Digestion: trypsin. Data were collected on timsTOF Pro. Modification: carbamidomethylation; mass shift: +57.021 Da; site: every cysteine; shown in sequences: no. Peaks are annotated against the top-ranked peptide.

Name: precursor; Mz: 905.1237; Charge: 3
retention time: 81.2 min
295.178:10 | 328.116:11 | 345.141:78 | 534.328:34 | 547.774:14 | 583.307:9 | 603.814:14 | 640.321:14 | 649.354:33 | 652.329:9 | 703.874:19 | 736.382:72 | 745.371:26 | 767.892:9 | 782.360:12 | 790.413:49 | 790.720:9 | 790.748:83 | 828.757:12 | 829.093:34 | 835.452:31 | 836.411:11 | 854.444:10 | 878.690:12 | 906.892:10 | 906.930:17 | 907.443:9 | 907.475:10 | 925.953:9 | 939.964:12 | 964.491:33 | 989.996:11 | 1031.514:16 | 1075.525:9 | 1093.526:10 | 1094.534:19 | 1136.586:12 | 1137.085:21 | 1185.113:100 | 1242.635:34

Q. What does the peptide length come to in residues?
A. The peptide is 24 residues long.

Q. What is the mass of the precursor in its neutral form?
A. The calculation (m/z − 1.00728) × 3 returns 2712.349 Da.

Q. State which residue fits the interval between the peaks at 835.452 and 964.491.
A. The gap comes to 129.039. The residue that fits is glutamate (E), residue mass 129.043.

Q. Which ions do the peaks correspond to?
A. 328.116 is b3-NH3, 345.141 is b3, 534.328 is y5, 603.814 is y11²⁺, 649.354 is y6, 652.329 is b6, 703.874 is y13²⁺, 736.382 is y7, 745.371 is b13-H2O²⁺, 790.413 is y21³⁺, 790.748 is y21³⁺ isotope, 828.757 is y22³⁺, 829.093 is y22³⁺ isotope, 835.452 is y8, 939.964 is b16²⁺, 964.491 is y9, 1031.514 is y18²⁺, 1075.525 is y10-H2O, 1093.526 is y10, 1136.586 is y20²⁺, 1137.085 is y20²⁺ isotope, 1185.113 is y21²⁺, 1242.635 is y22²⁺

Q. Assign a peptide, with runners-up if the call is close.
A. TQDPPIEHELFVTLEEVSN[+0.9840]GTTKK
Conf.: 0.98